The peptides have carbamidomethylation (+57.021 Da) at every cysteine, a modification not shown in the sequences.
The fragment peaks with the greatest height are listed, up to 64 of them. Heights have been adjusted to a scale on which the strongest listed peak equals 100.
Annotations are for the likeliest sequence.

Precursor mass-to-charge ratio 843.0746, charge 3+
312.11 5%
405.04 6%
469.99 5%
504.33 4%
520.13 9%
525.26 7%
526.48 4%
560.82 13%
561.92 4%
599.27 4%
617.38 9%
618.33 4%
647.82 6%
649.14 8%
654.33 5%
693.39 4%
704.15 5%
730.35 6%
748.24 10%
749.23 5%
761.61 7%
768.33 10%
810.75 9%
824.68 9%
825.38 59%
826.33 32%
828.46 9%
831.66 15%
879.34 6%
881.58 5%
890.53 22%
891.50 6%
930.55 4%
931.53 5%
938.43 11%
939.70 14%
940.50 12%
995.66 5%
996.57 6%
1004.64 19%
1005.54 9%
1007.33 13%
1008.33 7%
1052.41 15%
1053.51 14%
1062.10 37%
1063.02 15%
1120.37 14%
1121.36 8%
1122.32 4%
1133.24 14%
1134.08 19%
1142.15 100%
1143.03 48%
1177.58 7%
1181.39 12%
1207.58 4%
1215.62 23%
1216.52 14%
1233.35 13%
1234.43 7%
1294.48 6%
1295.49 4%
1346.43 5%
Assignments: 312.11 is y2 +HR, 525.26 is y4 +NV, 654.33 is y5 +E, 768.33 is y6 +N, 825.38 is y7 +G, 938.43 is y8 +L, 1052.41 is y9 +N, 1181.39 is y10 +E, 1294.48 is y11 +L, 647.82 is y11^2, 890.53 is y15^2, 1004.64 is y17^2 +EV, 1062.10 is y18^2 +D, 1142.15 is y19^2 +C, 1215.62 is y20^2 +F, 810.75 is y20^3, 405.04 is b3 +PFC, 520.13 is b4 +D, 649.14 is b5 +E, 748.24 is b6 +V, 879.34 is b7 +M, 1007.33 is b8 +Q, 1120.37 is b9 +L, 560.82 is b9^2, 617.38 is b10^2 +L, 881.58 is y15-H2O^2, 749.23 is b6 M+1, 826.33 is y7 M+1, 1008.33 is b8 M+1, 1121.36 is b9 M+1, 1295.49 is y11 M+1
Top hit: PFCDEVMQLLLENLGNENVHR (prob. 99%)
Modifications: only the fixed ones | Molecular formula: C108H171N31O35S2 | Calculated mass: 2526.1995 Da | Explained intensity: 62% | Backbone bonds with an ion: 18 of 20 | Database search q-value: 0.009 | Protein: Importin subunit beta-1 (KPNB1, Q14974) | Residues: 687-707 | Species: Homo sapiens | Precursor neutral mass: 2526.202 Da | Cleavage: one end was not made by the enzyme

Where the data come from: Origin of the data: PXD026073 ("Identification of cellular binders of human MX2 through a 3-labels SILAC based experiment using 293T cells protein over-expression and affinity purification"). Biological source: Homo sapiens. The sample: strain: 293T; material: cell lysate; extract: streptavidin affinity purification. The sample was digested using trypsin. Instrument | LTQ Orbitrap Velos. The fragment scans are low resolution (about ±0.5 m/z).